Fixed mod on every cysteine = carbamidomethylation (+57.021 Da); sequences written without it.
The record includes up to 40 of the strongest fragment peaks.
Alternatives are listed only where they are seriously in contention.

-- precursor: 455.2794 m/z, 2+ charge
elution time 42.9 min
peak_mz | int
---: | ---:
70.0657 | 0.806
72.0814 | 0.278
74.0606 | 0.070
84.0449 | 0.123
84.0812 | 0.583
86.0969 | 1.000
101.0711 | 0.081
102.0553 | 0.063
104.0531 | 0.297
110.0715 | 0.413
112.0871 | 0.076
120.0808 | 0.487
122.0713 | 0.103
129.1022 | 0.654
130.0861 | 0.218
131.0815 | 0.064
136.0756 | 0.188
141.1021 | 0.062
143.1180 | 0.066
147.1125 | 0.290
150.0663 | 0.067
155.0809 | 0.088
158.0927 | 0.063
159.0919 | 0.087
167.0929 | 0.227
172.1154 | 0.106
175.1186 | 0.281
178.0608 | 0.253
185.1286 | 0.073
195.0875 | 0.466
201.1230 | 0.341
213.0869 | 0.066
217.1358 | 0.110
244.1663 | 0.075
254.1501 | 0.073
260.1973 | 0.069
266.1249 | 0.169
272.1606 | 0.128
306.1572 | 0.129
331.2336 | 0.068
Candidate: GHAISIALK
Match confidence: 0.98
Mods: none
Chemical formula: C41H72N12O11
Theoretical neutral mass: 908.5444 Da
Precursor error: -0.1 ppm
Matched intensity: 49%
Ions assigned:
  84.0812 imm(K-NH3)
  86.0969 imm(L/I)
  110.0715 imm(H)
  129.1022 y1-H2O
  130.0861 y1-NH3
  147.1125 y1
  167.0929 a2
  195.0875 b2
  254.1501 int(AIS-H2O)
  260.1973 y2
  266.1249 b3
  272.1606 int(AIS)
  331.2336 y3

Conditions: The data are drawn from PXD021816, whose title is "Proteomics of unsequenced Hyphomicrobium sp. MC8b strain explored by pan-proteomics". Origin (species): Hyphomicrobium sp. MC8b. Conditions of this sample: strain: MC8b; material: cells; medium: mineral minimal medium; time: exponential phase; genome: PRJEB40967. The enzyme used for digestion was trypsin. What were the spectra measured on? Q Exactive HF.